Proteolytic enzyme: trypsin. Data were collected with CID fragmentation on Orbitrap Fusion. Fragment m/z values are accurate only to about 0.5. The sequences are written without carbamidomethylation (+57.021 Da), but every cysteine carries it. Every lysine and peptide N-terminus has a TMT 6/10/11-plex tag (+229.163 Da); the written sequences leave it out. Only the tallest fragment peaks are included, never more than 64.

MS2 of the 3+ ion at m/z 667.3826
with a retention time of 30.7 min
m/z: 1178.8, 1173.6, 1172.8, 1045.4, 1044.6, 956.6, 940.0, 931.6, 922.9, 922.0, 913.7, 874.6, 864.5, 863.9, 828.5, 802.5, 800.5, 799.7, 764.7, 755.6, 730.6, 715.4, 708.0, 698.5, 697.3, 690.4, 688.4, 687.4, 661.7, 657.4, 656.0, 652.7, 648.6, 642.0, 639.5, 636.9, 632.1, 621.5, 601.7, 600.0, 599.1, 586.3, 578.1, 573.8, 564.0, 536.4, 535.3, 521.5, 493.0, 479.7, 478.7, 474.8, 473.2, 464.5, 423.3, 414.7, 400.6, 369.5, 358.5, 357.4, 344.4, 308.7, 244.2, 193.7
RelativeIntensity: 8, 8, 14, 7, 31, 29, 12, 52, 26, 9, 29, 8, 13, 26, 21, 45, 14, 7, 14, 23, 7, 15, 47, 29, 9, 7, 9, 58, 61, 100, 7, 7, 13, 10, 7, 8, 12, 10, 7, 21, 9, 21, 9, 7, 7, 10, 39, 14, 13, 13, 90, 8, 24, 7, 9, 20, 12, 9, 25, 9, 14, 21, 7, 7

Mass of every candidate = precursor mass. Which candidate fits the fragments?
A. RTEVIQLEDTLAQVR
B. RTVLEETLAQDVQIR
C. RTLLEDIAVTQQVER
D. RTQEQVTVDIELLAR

Answer: A
The matched b and y ions number 25 for A, 10 for B, 7 for C and 9 for D.

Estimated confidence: near certain, 99%
Peaks accounted for: 193.7: b1 2+ | 244.2: b2 2+ | 308.7: b3 2+ | 344.4: y6 2+ | 414.7: b5 2+ | 473.2: y4 | 478.7: b6 2+ | 535.3: b7 2+ | 586.3: y5 | 600.0: b8 2+ | 648.6: b9-H2O 2+ | 657.4: b9 2+ | 661.7: parent-H2O 3+ | 687.4: y6 | 688.4: y6 M+1 | 708.0: b10 2+ | 715.4: b4 | 755.6: b11-H2O 2+ | 764.7: b11 2+ | 802.5: y7 | 828.5: b5 | 863.9: b13 2+ | 913.7: b14 2+ | 931.6: y8 | 956.6: b6 | 1044.6: y9 | 1045.4: y9 M+1 | 1172.8: y10 | 1173.6: y10 M+1